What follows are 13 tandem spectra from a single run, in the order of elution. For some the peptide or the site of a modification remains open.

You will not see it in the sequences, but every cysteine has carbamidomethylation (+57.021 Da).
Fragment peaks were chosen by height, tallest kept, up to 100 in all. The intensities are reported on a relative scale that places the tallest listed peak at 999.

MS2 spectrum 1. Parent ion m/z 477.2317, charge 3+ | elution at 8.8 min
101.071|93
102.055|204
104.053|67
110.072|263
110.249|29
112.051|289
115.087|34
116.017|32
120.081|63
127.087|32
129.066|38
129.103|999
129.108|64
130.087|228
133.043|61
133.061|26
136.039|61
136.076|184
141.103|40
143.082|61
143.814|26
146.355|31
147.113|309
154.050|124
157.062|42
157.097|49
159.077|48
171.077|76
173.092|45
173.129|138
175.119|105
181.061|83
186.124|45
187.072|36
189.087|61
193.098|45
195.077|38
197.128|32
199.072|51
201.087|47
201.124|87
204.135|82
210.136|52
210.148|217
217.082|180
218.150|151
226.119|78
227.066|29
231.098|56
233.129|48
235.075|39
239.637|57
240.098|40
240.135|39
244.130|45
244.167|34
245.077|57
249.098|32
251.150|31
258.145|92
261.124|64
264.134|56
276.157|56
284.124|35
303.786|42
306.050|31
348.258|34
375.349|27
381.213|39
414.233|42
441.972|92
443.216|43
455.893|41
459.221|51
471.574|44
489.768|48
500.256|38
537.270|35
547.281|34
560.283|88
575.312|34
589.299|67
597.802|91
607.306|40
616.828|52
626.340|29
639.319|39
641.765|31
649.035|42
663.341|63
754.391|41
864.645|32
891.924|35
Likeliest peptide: SM(ox)TDKDKEPYAK isolated at M+1 (very high, 99%)
Elemental formula: C60H97N15O23S
Observed mass: 1428.673 Da (M+1 peak)
What each peak is:
147.113	y1
218.150	y2
381.213	y3
239.637	y4^2+
607.306	y5
489.768	y8^2+
547.281	y9^2+
597.802	y10^2+
235.075	b2
129.103	y1-H2O
130.087	y1-NH3
201.124	y2-NH3
589.299	y5-H2O
171.077	b2-CH4SO
102.055	Imm-E
104.053	Imm-M
136.076	Imm-Y

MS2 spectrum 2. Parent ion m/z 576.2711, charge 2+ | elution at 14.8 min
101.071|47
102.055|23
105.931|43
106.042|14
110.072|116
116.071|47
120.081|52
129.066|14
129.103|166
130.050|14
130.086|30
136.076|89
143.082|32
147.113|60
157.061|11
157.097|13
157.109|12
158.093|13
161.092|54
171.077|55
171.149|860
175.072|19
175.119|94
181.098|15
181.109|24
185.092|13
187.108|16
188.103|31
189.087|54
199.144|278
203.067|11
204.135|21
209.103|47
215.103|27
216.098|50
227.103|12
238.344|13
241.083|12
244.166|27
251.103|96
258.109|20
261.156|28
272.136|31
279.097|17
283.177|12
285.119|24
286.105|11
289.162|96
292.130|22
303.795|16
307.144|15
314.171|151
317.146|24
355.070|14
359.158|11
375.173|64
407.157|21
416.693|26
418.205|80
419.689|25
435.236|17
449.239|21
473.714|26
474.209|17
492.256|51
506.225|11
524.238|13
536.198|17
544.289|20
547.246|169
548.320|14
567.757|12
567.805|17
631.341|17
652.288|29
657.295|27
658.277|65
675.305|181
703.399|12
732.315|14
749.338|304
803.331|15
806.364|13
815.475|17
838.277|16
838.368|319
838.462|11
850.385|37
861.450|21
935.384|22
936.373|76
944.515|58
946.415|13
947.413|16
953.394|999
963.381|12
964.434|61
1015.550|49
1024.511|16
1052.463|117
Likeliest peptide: VVDYQEENR (very high, 99%)
Elemental formula: C48H74N14O19
Observed mass: 1150.528 Da
What each peak is:
175.119	y1
289.162	y2
418.205	y3
547.246	y4
675.305	y5
838.368	y6
419.689	y6^2+
953.394	y7
1052.463	y8
199.144	b2
314.171	b3
157.109	y1-H2O
158.093	y1-NH3
272.136	y2-NH3
657.295	y5-H2O
658.277	y5-NH3
935.384	y7-H2O
936.373	y7-NH3
171.149	a2
567.757	p-NH3^2+
187.108	VD-CO internal
215.103	VD internal
251.103	DY-CO internal
258.109	QE internal
279.097	DY internal
292.130	YQ internal
407.157	DYQ internal
506.225	VDYQ internal
536.198	DYQE internal
101.071	Imm-Q
102.055	Imm-E
136.076	Imm-Y

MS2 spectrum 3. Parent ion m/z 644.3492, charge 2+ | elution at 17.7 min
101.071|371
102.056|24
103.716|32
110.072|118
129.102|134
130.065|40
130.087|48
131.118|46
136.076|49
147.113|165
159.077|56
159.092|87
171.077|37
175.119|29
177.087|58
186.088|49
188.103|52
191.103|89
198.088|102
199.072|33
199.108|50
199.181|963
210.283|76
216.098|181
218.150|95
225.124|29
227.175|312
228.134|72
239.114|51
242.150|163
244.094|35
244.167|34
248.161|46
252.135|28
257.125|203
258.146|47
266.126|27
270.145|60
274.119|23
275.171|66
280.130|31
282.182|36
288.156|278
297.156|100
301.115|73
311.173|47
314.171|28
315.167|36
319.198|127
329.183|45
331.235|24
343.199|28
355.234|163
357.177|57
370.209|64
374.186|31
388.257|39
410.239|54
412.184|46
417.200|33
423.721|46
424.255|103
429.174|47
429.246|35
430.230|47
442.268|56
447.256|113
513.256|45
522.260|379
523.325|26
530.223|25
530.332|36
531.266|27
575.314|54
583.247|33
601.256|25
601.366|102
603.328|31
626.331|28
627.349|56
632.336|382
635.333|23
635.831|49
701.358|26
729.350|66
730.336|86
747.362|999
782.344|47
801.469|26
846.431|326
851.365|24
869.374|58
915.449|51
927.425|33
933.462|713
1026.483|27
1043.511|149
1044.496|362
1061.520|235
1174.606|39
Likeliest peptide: IIQSVN(deam)GQQTAK (very high, 99%)
Elemental formula: C54H94N16O20
Observed mass: 1286.684 Da
What each peak is:
147.113	y1
218.150	y2
319.198	y3
447.256	y4
575.314	y5
632.336	y6
747.362	y7
374.186	y7^2+
846.431	y8
423.721	y8^2+
933.462	y9
1061.520	y10
531.266	y10^2+
1174.606	y11
227.175	b2
355.234	b3
442.268	b4
129.102	y1-H2O
130.087	y1-NH3
429.246	y4-H2O
430.230	y4-NH3
729.350	y7-H2O
730.336	y7-NH3
915.449	y9-H2O
1043.511	y10-H2O
1044.496	y10-NH3
522.260	y10-H2O^2+
424.255	b4-H2O
523.325	b5-H2O
199.181	a2
635.831	p-NH3^2+
186.088	GQ internal
188.103	QS-CO internal
198.088	QS-H2O internal
216.098	QS internal
242.150	IQ internal
257.125	QQ internal
297.156	QSV-H2O internal
301.115	N(deam)GQ internal
311.173	IQS-H2O internal
315.167	QSV internal
329.183	IQS internal
429.174	N(deam)GQQ internal
101.071	Imm-Q

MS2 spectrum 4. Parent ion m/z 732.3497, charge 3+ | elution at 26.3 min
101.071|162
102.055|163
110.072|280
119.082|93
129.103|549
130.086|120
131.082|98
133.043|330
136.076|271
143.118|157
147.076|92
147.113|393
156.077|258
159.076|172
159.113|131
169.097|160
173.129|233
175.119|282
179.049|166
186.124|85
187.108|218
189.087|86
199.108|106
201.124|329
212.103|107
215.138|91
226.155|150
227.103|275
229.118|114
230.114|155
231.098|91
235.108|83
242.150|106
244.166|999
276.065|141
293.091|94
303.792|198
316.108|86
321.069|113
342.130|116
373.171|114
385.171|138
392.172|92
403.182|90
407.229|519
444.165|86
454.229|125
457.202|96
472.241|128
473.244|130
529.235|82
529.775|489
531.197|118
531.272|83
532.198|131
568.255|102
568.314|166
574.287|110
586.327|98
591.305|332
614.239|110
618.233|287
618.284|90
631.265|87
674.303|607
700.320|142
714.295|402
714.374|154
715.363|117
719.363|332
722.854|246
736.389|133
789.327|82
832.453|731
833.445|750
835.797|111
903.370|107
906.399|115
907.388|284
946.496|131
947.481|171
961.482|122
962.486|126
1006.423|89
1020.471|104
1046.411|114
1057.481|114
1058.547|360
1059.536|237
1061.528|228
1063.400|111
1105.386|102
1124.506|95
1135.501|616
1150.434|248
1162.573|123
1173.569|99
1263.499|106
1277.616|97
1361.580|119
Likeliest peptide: TQYRDDQLDPELQGACKR isolated at M+2 (very high, 99%)
Elemental formula: C90H145N29O33S
Observed mass: 2194.027 Da (M+2 peak)
What each peak is:
175.119	y1
591.305	y5
719.363	y6
832.453	y7
961.482	y8
1058.547	y9
529.775	y9^2+
1173.569	y10
230.114	b2
907.388	b7
1020.471	b8
1135.501	b9
568.255	b9^2+
472.241	y8-H2O^2+
212.103	b2-H2O
531.272	b4-H2O
342.130	DPE internal
454.229	QLDP internal
101.071	Imm-Q
102.055	Imm-E
133.043	Imm-C(cam)
136.076	Imm-Y
962.486	y8 isotope

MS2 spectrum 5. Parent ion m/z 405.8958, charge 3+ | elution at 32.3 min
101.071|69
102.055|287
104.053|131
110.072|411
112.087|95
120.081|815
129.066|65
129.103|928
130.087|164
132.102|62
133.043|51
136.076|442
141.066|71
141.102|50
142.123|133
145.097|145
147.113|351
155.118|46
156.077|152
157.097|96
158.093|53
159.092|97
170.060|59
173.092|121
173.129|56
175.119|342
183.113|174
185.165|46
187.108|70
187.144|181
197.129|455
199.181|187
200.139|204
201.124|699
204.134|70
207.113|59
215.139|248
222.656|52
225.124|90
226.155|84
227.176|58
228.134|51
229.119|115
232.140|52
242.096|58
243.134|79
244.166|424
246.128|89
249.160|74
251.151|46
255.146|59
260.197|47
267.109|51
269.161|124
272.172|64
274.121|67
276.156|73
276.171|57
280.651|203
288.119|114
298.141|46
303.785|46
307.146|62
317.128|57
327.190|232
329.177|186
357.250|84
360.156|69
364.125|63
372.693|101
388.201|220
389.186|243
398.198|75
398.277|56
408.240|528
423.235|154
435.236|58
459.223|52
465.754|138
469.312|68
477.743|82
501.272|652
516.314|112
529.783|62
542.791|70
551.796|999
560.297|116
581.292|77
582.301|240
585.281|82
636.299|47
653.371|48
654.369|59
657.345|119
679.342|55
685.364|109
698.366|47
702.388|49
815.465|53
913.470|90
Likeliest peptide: ITADLEELRR (very high, 99%)
Elemental formula: C51H90N16O18
Observed mass: 1214.666 Da
What each peak is:
175.119	y1
222.656	y3^2+
702.388	y5
408.240	y6^2+
465.754	y7^2+
501.272	y8^2+
551.796	y9^2+
215.139	b2
158.093	y1-NH3
685.364	y5-NH3
913.470	y7-NH3
542.791	y9-H2O^2+
197.129	b2-H2O
187.144	a2
288.119	TAD internal
102.055	Imm-E
112.087	Imm-R-NH3

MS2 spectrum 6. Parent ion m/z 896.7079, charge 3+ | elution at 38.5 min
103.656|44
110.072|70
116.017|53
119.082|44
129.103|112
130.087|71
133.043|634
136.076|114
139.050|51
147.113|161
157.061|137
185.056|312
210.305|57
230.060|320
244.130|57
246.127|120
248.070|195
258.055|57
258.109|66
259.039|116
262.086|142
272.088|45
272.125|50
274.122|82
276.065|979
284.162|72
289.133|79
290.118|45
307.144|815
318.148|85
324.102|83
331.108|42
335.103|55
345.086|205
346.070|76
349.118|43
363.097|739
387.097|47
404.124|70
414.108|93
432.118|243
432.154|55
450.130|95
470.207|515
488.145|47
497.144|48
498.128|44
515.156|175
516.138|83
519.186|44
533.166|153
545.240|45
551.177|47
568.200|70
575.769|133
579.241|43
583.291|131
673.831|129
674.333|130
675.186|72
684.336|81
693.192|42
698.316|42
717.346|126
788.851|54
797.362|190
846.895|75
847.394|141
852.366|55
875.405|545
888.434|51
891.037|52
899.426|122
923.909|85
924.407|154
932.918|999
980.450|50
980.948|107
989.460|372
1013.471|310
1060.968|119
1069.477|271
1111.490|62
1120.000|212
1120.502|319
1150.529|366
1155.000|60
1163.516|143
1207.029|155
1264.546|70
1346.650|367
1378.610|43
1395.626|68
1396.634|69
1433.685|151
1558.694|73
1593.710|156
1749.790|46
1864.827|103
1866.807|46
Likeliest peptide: CDSSTCIN(deam)GVCSPVHNTNTLYCK (very high, 99%)
Elemental formula: C107H170N32O41S4
Observed mass: 2687.102 Da
What each peak is:
147.113	y1
307.144	y2
470.207	y3
583.291	y4
684.336	y5
899.426	y7
1013.471	y8
1150.529	y9
575.769	y9^2+
1346.650	y11
673.831	y11^2+
1433.685	y12
717.346	y12^2+
1593.710	y13
797.362	y13^2+
846.895	y14^2+
1749.790	y15
875.405	y15^2+
1864.827	y16
932.918	y16^2+
989.460	y17^2+
1069.477	y18^2+
1120.000	y19^2+
1163.516	y20^2+
1207.029	y21^2+
1264.546	y22^2+
276.065	b2
363.097	b3
450.130	b4
551.177	b5
129.103	y1-H2O
130.087	y1-NH3
289.133	y2-H2O
290.118	y2-NH3
788.851	y13-NH3^2+
923.909	y16-H2O^2+
924.407	y16-NH3^2+
980.450	y17-H2O^2+
980.948	y17-NH3^2+
1060.968	y18-NH3^2+
1111.490	y19-NH3^2+
1155.000	y20-NH3^2+
258.055	b2-H2O
345.086	b3-H2O
432.118	b4-H2O
533.166	b5-H2O
693.192	b6-H2O
133.043	a1
248.070	a2
335.103	a3
891.037	p-NH3^3+
246.127	CI-CO internal
262.086	TC internal
272.125	N(deam)GV internal
274.122	CI internal
284.162	SPV internal
324.102	YC internal
331.108	STC-H2O internal
349.118	STC internal
432.154	N(deam)GVC internal
110.072	Imm-H
136.076	Imm-Y
674.333	y11^2+ isotope
847.394	y14^2+ isotope
1120.502	y19^2+ isotope

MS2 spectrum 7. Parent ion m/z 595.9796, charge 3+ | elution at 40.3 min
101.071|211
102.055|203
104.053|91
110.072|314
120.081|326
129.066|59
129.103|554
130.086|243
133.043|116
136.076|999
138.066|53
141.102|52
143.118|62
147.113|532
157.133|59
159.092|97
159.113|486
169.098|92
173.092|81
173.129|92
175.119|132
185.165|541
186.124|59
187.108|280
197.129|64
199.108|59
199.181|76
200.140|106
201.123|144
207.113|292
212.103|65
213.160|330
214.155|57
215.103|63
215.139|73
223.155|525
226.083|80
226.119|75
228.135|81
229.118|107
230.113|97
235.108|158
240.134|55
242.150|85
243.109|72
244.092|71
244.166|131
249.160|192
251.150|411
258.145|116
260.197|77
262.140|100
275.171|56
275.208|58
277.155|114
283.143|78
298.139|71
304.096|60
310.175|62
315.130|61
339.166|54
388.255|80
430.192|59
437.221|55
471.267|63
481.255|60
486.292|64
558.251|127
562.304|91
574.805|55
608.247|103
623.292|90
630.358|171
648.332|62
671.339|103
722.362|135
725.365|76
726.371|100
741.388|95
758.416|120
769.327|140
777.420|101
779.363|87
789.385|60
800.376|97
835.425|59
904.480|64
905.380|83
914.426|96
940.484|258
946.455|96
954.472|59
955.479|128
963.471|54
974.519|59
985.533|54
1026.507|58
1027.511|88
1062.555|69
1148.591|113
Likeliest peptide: DKADQLENLQNQLQK isolated at M+1 (very high, 99%)
Elemental formula: C74H125N23O28
Observed mass: 1784.917 Da (M+1 peak)
What each peak is:
147.113	y1
275.171	y2
388.255	y3
630.358	y5
758.416	y6
985.533	y8
430.192	b4
558.251	b5
671.339	b6
800.376	b7
914.426	b8
1027.511	b9
129.103	y1-H2O
130.086	y1-NH3
258.145	y2-NH3
741.388	y6-NH3
226.119	b2-H2O
298.139	b3-NH3
101.071	Imm-Q
102.055	Imm-E

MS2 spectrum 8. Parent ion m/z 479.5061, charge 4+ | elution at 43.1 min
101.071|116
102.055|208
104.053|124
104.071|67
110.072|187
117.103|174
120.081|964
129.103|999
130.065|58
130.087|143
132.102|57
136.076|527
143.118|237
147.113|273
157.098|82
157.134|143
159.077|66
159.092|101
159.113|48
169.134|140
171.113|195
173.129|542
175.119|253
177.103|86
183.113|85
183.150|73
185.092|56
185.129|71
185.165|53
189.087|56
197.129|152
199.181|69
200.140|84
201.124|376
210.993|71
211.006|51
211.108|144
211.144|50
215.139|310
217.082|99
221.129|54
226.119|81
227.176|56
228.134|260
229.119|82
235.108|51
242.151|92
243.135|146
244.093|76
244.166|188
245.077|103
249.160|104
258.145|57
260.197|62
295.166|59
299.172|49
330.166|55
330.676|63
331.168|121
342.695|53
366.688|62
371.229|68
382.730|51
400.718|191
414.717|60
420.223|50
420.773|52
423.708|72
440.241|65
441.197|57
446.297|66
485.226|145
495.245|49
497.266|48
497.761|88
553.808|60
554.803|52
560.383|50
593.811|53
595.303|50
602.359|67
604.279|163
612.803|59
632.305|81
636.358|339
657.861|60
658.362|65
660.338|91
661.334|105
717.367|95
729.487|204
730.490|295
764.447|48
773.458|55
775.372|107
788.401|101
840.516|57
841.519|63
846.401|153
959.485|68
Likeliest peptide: LEDEIKNLLADNDKQR isolated at M+1 (high, 90%)
Elemental formula: C80H136N24O30
Observed mass: 1913.995 Da (M+1 peak)
What each peak is:
175.119	y1
660.338	y5
330.676	y5^2+
775.372	y6
846.401	y7
423.708	y7^2+
959.485	y8
593.811	y10^2+
657.861	y11^2+
243.135	b2
215.139	a2
330.166	a3
101.071	Imm-Q
102.055	Imm-E
658.362	y11^2+ isotope

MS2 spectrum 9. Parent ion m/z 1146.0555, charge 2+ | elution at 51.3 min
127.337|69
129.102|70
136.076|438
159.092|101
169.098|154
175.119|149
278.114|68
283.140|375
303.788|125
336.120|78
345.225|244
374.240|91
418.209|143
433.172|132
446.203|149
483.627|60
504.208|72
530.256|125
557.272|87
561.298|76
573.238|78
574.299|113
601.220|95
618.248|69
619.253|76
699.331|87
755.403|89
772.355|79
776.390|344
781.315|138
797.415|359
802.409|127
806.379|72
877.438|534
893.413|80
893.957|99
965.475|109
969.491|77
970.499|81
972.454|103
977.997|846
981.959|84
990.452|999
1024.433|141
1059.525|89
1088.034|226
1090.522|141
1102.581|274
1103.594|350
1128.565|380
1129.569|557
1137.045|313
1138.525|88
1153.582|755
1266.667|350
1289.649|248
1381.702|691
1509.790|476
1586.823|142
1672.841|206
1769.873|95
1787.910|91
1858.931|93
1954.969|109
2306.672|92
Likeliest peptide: DGYPANYKDIYLTSGASEGIR isolated at M+1 (very high, 99%)
Elemental formula: C101H152N26O35
Observed mass: 2290.096 Da (M+1 peak)
What each peak is:
175.119	y1
345.225	y3
561.298	y5
776.390	y8
877.438	y9
1153.582	y11
1266.667	y12
1381.702	y13
1509.790	y14
755.403	y14^2+
1672.841	y15
893.957	y16^2+
1954.969	y18
977.997	y18^2+
1059.525	y19^2+
1088.034	y20^2+
336.120	b3
433.172	b4
504.208	b5
618.248	b6
781.315	b7
1024.433	b9
1769.873	y16-NH3
969.491	y18-NH3^2+
601.220	b6-NH3
1137.045	p-NH3^2+
169.098	PA internal
278.114	NY internal
283.140	PAN internal
446.203	YPAN internal
574.299	PANYK internal
136.076	Imm-Y
619.253	b6 isotope

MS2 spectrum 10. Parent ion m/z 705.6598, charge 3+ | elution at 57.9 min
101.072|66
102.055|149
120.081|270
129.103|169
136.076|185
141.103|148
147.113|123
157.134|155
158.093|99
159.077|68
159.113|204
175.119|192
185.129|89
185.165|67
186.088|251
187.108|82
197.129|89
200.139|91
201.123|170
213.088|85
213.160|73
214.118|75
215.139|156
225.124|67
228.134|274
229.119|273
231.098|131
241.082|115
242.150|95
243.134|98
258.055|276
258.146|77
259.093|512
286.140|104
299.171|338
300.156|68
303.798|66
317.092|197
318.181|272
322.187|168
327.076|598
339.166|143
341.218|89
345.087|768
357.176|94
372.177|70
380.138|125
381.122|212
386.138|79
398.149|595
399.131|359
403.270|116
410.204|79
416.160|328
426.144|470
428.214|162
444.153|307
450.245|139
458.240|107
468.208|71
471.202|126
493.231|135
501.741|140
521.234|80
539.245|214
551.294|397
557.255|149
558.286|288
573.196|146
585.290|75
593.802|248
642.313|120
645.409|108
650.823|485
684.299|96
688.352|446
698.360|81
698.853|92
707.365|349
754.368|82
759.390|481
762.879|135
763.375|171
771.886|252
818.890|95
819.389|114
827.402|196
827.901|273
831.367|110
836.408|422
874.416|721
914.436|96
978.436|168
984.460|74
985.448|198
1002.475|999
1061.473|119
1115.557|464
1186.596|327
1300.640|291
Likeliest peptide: CN(-nh3)SVEEINALQDAHTQFR (moderate, 75%)
Observed mass: 2113.958 Da
What each peak is:
175.119	y1
322.187	y2
450.245	y3
551.294	y4
688.352	y5
759.390	y6
874.416	y7
1002.475	y8
501.741	y8^2+
1115.557	y9
558.286	y9^2+
1186.596	y10
593.802	y10^2+
1300.640	y11
650.823	y11^2+
707.365	y12^2+
771.886	y13^2+
836.408	y14^2+
258.055	b2
345.087	b3
444.153	b4
573.196	b5
158.093	y1-NH3
984.460	y8-H2O
985.448	y8-NH3
493.231	y8-NH3^2+
585.290	y10-NH3^2+
642.313	y11-NH3^2+
698.360	y12-H2O^2+
698.853	y12-NH3^2+
762.879	y13-H2O^2+
763.375	y13-NH3^2+
827.402	y14-H2O^2+
827.901	y14-NH3^2+
327.076	b3-H2O
426.144	b4-H2O
317.092	a3
416.160	a4
157.134	AL-CO internal
159.113	SV-CO internal
185.129	AL internal
186.088	NA internal
187.108	SV internal
200.139	IN-CO internal
201.123	VE-CO internal
215.139	EI-CO internal
225.124	EI-H2O internal
228.134	IN internal
229.119	VE internal
231.098	EE-CO internal
241.082	EE-H2O internal
242.150	LQ internal
243.134	EI internal
259.093	EE internal
299.171	INA internal
339.166	EIN-H2O internal
357.176	EIN internal
372.177	EEI internal
428.214	EINA internal
101.072	Imm-Q
102.055	Imm-E
120.081	Imm-F

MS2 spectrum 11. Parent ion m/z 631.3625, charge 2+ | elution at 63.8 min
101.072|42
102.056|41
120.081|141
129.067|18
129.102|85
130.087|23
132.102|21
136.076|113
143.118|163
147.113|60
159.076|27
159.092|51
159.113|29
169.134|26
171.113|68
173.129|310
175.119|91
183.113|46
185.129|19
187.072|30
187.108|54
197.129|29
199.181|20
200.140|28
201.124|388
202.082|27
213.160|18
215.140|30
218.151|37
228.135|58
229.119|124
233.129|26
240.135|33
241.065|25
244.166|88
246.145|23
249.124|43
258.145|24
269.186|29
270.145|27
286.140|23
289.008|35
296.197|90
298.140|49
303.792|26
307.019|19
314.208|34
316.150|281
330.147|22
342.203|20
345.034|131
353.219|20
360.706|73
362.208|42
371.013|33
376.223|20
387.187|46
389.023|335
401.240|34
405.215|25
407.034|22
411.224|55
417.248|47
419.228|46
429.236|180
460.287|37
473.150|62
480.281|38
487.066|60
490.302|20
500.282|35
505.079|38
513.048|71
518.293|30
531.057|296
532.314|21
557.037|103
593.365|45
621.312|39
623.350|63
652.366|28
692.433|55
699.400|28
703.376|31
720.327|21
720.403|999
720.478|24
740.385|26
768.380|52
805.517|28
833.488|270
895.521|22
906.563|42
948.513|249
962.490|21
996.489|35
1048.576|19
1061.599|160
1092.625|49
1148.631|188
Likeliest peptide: ISLDLPYSVVR (very high, 99%)
Elemental formula: C58H96N14O17
Observed mass: 1260.710 Da
What each peak is:
175.119	y1
460.287	y4
623.350	y5
720.403	y6
360.706	y6^2+
833.488	y7
417.248	y7^2+
948.513	y8
1061.599	y9
1148.631	y10
201.124	b2
314.208	b3
429.236	b4
703.376	y6-NH3
183.113	b2-H2O
296.197	b3-H2O
411.224	b4-H2O
173.129	a2
401.240	a4
159.113	SV-CO internal
187.108	SV internal
229.119	LD internal
298.140	SLD-H2O internal
316.150	SLD internal
342.203	LDL internal
136.076	Imm-Y

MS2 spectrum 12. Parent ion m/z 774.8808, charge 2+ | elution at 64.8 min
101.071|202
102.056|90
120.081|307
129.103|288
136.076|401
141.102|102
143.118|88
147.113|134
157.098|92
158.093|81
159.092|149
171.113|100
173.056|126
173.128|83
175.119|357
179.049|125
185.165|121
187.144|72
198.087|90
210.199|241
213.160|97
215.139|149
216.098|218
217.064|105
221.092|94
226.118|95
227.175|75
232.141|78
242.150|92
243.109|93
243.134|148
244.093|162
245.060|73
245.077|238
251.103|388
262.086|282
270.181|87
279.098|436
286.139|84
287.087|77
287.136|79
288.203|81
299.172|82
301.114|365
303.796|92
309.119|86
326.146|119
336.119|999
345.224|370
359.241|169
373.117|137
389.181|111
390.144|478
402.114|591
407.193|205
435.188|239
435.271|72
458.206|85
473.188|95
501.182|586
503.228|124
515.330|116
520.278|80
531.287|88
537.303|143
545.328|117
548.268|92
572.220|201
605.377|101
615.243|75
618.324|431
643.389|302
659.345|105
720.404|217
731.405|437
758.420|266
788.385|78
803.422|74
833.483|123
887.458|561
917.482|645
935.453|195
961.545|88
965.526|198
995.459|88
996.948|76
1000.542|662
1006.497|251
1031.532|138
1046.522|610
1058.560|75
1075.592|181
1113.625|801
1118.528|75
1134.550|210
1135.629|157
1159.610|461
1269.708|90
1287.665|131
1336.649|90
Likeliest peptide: (carb)-M(ox)AQLEWLSADLGR (high, 85%)
Elemental formula: C66H105N19O22S
Observed mass: 1547.747 Da
What each peak is:
175.119	y1
232.141	y2
345.224	y3
531.287	y5
618.324	y6
731.405	y7
917.482	y8
1046.522	y9
1159.610	y10
1287.665	y11
262.086	b2
390.144	b3
503.228	b4
158.093	y1-NH3
198.087	b2-CH4SO
326.146	b3-CH4SO
373.117	b3-NH3
615.243	b5-NH3
286.139	DLG internal
101.071	Imm-Q
102.056	Imm-E
159.092	Imm-W

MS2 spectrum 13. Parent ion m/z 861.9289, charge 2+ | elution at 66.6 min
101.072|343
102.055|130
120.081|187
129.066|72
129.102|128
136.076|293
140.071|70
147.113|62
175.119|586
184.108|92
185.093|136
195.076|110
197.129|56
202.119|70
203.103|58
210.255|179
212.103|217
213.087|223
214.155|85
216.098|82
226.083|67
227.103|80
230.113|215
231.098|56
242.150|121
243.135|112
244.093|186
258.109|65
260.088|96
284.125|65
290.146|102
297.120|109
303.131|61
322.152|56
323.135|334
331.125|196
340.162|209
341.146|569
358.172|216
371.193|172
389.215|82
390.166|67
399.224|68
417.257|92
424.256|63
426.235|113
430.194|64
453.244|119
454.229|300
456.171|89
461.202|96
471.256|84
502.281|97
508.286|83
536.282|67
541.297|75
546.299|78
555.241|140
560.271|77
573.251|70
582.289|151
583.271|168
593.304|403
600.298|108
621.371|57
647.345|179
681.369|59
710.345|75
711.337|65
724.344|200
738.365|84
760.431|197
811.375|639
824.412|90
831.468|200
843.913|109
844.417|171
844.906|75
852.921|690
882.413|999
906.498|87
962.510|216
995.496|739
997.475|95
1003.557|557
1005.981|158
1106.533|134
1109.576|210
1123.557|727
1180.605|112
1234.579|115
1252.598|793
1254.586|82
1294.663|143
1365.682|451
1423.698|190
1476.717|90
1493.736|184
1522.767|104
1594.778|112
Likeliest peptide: QTQLEQLASMGFVDR (very high, 99%)
Elemental formula: C73H119N21O25S
Observed mass: 1721.843 Da
What each peak is:
175.119	y1
290.146	y2
389.215	y3
536.282	y4
593.304	y5
724.344	y6
811.375	y7
882.413	y8
995.496	y9
1123.557	y10
1252.598	y11
1365.682	y12
1493.736	y13
1594.778	y14
230.113	b2
358.172	b3
471.256	b4
600.298	b5
1106.533	y10-NH3
1234.579	y11-H2O
1476.717	y13-NH3
738.365	y13-H2O^2+
212.103	b2-H2O
213.087	b2-NH3
340.162	b3-H2O
341.146	b3-NH3
453.244	b4-H2O
454.229	b4-NH3
582.289	b5-H2O
583.271	b5-NH3
710.345	b6-H2O
711.337	b6-NH3
824.412	b7-NH3
101.072	a1
202.119	a2
852.921	p-H2O^2+
214.155	QL-CO internal
242.150	QL internal
243.135	LE internal
258.109	EQ internal
371.193	QLE internal
102.055	Imm-E
120.081	Imm-F

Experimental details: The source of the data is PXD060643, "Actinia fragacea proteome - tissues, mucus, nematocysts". Derived from Actinia fragacea. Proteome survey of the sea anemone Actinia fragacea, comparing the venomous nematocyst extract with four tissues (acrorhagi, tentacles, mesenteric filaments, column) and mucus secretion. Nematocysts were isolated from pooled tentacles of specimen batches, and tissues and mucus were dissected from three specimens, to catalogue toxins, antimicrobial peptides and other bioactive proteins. Experimental condition: extract: SDT buffer protein extract, trypsin digest. Enzyme: trypsin. The measurements used Q Exactive HF as the mass spectrometer and HCD for fragmentation.